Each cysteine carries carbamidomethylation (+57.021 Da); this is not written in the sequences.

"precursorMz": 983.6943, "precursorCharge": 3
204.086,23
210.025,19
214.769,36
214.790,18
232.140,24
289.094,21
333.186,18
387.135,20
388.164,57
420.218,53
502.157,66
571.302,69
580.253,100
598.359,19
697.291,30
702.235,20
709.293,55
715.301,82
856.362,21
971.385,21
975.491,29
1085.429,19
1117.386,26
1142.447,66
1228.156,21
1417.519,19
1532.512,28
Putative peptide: QCVPTEPCEDAEDDCGNDFQ(deam)CSTGR isolated at M+1 [0.90]
Modified residues: deamidation on Q20 | Source protein: Complement component C9 (C9, P02748) | Residues: 87-111 | Taxon: Homo sapiens | Order not shown by the fragments: Q1-C2, P4-E6, P7-E12, D14-C15, G24-R25
Identified fragments: 580.253 (y5) | 715.301 (b6) | 1142.447 (y10) | 502.157 (PCED internal) | 388.164 (b3) | 709.293 (y6) | 420.218 (y4) | 697.291 (b6-H2O) | 1532.512 (y13) | 1117.386 (y19++) | 232.140 (y2) | 289.094 (b2) | 971.385 (y8) | 856.362 (y7) | 387.135 (EPC internal) | 702.235 (PCEDAE internal) | 1417.519 (y12) | 1085.429 (y9) | 333.186 (y3)

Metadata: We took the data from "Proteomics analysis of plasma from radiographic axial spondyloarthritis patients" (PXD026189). This one is from Homo sapiens. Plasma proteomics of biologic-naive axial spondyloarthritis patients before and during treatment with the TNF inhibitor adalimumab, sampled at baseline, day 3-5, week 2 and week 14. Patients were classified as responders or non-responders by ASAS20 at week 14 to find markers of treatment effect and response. Sample conditions: material: depleted plasma; time: baseline; treatment: none (pre-treatment); clinical group: axial spondyloarthritis, non-responder. Digestion enzyme: trypsin. What were the spectra measured on? Q Exactive HF.